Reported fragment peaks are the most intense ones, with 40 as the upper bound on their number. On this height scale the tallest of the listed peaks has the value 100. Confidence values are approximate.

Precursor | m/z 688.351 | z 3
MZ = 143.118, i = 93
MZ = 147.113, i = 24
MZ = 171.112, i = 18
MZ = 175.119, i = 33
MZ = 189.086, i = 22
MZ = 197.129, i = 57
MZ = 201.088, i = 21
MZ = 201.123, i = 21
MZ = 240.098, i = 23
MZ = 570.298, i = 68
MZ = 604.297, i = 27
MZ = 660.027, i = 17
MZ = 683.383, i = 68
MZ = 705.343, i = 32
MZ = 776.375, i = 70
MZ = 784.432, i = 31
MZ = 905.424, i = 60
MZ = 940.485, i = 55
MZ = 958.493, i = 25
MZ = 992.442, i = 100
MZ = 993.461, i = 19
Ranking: {"DRLNALTSSLSEATEQEAK": "90%"}
Intensity explained: 71% | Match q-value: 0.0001
Peak identities: 147.113 [y1+], 189.086 [int TS], 201.088 [int EA], 201.123 [y2-NH3+], 570.298 [b5+], 604.297 [y5+], 683.383 [b6+], 705.343 [y6+], 776.375 [y7+], 784.432 [b7+], 905.424 [y8+], 940.485 [b9-H2O+], 958.493 [b9+], 992.442 [y9+]

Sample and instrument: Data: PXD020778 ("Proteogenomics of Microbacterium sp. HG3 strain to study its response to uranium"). The sample originates from Microbacterium sp. Recorded for this sample: strain: HG3. The proteins had been digested by trypsin. The instrument used was Q Exactive HF.